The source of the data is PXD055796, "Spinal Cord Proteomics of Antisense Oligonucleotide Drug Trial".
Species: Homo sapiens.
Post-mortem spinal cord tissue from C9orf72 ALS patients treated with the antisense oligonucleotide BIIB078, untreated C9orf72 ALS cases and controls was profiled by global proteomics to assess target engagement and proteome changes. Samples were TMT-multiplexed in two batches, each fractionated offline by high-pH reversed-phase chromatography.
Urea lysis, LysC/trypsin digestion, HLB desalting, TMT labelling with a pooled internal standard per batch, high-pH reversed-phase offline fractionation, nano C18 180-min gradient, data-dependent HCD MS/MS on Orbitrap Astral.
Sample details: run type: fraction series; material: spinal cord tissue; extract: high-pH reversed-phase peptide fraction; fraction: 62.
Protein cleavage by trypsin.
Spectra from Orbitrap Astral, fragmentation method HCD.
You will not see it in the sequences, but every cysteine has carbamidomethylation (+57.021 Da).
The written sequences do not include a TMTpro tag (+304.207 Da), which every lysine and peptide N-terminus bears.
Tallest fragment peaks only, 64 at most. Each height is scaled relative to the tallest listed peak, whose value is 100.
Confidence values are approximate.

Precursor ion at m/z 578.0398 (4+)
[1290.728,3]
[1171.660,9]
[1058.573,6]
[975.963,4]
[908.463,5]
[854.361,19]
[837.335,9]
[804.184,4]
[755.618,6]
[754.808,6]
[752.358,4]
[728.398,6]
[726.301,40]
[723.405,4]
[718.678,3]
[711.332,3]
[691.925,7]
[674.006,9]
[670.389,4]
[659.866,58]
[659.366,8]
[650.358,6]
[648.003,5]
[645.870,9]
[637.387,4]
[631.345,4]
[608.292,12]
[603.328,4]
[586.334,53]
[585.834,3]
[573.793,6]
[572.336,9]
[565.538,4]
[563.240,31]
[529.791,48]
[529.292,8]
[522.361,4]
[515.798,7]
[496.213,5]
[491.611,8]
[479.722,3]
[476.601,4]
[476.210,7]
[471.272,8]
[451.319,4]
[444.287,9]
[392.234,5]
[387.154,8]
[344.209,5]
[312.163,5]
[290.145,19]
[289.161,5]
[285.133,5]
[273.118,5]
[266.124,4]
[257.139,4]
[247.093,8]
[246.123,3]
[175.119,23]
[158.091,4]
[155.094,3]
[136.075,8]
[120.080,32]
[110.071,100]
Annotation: y1 (175.12) | y2 (290.15) | y4 (476.21) | y5 (563.24) | y6 (726.30) | y7 (854.36) | y8++ (496.21) | b3++ (344.21) | b6 (1058.57) | b6++ (529.79) | b7 (1171.66) | b7++ (586.33) | b8++ (659.87) | b9++ (728.40) | b14+++ (674.01) | y1-NH3 (158.09) | y2-NH3 (273.12) | y7-NH3 (837.34) | b3-NH3 (670.39) | b4-NH3++ (392.23) | b12-H2O++ (908.46) | internal FH-CO (257.14) | internal HQ (266.12) | internal FH (285.13) | H immonium (110.07) | F immonium (120.08) | Y immonium (136.08)
Call: RPELEEIFHQYSGEDR
Conf.: 99%
Alternative assignments: n/a
Modified residues: only the fixed ones; Molecular formula: C95[13C]7H154N26[15N]2O33; Calculated monoisotopic mass: 2308.1409 Da; Bonds covered: 10 of 15; Source protein: 1-phosphatidylinositol 4,5-bisphosphate phosphodiesterase delta-3 (PLCD3, Q8N3E9)